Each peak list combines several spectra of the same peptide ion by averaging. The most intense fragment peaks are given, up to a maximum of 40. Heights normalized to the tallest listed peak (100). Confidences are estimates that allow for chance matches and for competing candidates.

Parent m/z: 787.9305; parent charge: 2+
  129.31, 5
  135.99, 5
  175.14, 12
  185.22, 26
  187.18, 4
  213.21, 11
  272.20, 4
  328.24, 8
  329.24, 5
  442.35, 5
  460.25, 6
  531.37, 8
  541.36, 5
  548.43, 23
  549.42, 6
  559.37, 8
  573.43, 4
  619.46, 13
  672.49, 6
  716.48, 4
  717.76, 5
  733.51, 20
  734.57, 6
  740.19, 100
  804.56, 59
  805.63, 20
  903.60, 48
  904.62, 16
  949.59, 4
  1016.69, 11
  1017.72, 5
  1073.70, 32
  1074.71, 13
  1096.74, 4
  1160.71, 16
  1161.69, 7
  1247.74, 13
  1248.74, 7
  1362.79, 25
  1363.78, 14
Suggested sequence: LVDSSGLVANAPYLR 99%
Modified residues: none; Theoretical neutral mass: 1573.8464 Da; Backbone bonds with an ion: 11 of 14; Residues whose order the peaks leave open: L1-V2, P12-L14
Ions assigned:
| m/z | ion |
|---|---|
| 175.14 | y1 |
| 548.43 | y4 |
| 619.46 | y5 |
| 733.51 | y6 |
| 804.56 | y7 |
| 903.60 | y8 |
| 1016.69 | y9 |
| 1073.70 | y10 |
| 1160.71 | y11 |
| 1247.74 | y12 |
| 1362.79 | y13 |
| 213.21 | b2 |
| 328.24 | b3 |
| 559.37 | b6 |
| 672.49 | b7 |
| 716.48 | y6-NH3 |
| 541.36 | b6-H2O |
| 185.22 | a2 |
| 1096.74 | a12 |
| 531.37 | a6 or y4-NH3 |
| 549.42 | y4 iso1 |
| 734.57 | y6 iso1 |
| 805.63 | y7 iso1 |
| 904.62 | y8 iso1 |
| 1017.72 | y9 iso1 |
| 1074.71 | y10 iso1 |
| 1161.69 | y11 iso1 |
| 1248.74 | y12 iso1 |
| 1363.78 | y13 iso1 |

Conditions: organism=Zea mays. Which fragmentation method? HCD. Low-resolution MS/MS; allow 0.5 m/z on fragment masses.